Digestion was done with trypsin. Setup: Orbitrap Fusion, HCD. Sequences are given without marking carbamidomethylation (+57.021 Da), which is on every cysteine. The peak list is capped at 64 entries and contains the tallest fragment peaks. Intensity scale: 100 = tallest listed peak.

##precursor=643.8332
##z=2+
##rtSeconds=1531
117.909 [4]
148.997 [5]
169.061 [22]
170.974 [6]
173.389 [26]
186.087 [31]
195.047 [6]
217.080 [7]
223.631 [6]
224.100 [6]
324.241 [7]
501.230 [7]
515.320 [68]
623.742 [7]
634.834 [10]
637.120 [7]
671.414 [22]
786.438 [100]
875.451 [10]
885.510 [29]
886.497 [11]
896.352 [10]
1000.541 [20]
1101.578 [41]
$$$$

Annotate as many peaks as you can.
| m/z | ion |
|---|---|
| 515.320 | y(5) |
| 671.414 | y(7) |
| 786.438 | y(8) |
| 885.510 | y(9) |
| 1000.541 | y(10) |
| 1101.578 | y(11) |
| 186.087 | b(2) |
| 501.230 | b(5) |
| 169.061 | b(2)-17 |
| 634.834 | precursor-18(2+) |
| 217.080 | int TD |

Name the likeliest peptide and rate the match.
GQTDVN[Deamidated]GVPLGTK
Assignment confidence: 99%

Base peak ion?
The peak at m/z 786.438 is the ion y(8), which here means the last 8 residues (NGVPLGTK), charge 1+.

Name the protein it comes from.
DNA-directed RNA polymerase subunit beta (rpoB, A0A0D8FWV3), residues 647 to 659.

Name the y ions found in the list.
y5, y7, y8, y9, y10 and y11.

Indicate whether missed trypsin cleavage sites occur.
The peptide contains none.